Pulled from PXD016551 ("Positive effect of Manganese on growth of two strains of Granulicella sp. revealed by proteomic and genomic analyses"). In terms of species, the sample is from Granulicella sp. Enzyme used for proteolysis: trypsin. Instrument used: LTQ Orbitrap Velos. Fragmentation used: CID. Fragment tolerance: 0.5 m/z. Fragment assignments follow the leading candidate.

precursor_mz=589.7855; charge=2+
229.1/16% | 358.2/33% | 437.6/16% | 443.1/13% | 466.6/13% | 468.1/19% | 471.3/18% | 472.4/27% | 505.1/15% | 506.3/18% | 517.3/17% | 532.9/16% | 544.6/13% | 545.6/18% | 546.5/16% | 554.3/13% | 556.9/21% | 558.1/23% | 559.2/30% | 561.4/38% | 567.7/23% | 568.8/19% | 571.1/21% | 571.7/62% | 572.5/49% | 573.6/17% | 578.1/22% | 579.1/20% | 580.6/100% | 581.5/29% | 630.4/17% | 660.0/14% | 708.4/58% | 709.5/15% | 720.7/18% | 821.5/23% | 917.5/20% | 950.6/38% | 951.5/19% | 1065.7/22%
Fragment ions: {"561.4": "y5", "708.4": "y6", "821.5": "y7", "950.6": "y8", "229.1": "b2", "358.2": "b3", "471.3": "b4", "917.5": "b8", "580.6": "prec-H2O++", "709.5": "y6 isotope", "951.5": "y8 isotope"}
Putative peptide: IDELM(+15.99)EAVDK
How sure: firm, 99%
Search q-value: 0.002; Protein match: Elongation factor Tu (tuf, A0A7W7ZAR6); Protein positions: 190-199; Precursor neutral mass: 1177.556 Da; Order not shown by the fragments: I1-D2, E6-V8, D9-K10